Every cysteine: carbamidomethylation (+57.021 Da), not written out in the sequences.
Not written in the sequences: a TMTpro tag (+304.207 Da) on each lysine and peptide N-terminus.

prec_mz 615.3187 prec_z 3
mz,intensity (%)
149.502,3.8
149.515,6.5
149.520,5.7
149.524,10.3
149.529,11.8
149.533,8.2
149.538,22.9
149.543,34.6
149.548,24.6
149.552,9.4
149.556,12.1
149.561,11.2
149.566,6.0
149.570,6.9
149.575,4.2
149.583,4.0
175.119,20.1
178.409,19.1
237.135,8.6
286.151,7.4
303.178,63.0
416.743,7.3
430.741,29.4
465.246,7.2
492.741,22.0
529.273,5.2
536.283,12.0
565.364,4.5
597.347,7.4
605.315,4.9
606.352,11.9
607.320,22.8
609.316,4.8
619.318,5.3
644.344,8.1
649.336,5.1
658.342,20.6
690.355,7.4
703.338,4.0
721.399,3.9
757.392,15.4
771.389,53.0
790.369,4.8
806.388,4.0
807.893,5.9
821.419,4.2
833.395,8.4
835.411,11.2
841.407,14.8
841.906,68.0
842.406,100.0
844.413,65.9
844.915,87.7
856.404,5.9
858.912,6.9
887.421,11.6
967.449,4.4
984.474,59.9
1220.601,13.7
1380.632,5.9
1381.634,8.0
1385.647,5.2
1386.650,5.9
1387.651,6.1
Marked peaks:
ion	m/z
y2	303.178
y9	984.474
b12 2+	771.389
b5 2+	430.741
b3	607.320
y9 2+	492.741
b10 2+	658.342
y1	175.119
y11-NH3	1220.601
b2	536.283
y8	887.421
b13 2+	835.411
y2-NH3	286.151
y13 2+	690.355
b1	465.246
y11 2+	619.318
y4	529.273
b10-H2O 2+	649.336
parent-H2O 3+	609.316
y7	790.369
y9-NH3	967.449
y6	703.338
Assignment: CAAPRPPSSSPEQR - confident, 99%
Mods: only the fixed ones | Formula: C70[13C]7H127N23[15N]2O25S | Calculated monoisotopic mass: 1842.9331 Da | Share of listed intensity explained: 37% | Cleavages seen: 10 of 13 | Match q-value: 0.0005 | Protein match: Serine/threonine-protein phosphatase 6 regulatory subunit 3 (PPP6R3, Q5H9R7) | Position in protein: 844-857 | Protein's organism: Homo sapiens | Residues the ladder does not order: P4-R5, P11-E12

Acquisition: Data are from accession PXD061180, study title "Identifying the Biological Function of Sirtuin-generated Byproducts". The biological material was derived from Homo sapiens. The sample: strain: HCT116; material: cell lysate; extract: soluble fraction after 48-58 °C heat gradient; multiplexed treatments: water control, O-acetyl-ADP-ribose, ADP-ribose, nicotinamide, NAD, AMP (1 mM each). Protein cleavage by trypsin. Mass spectrometer: Orbitrap Fusion Lumos. Fragmentation method: HCD.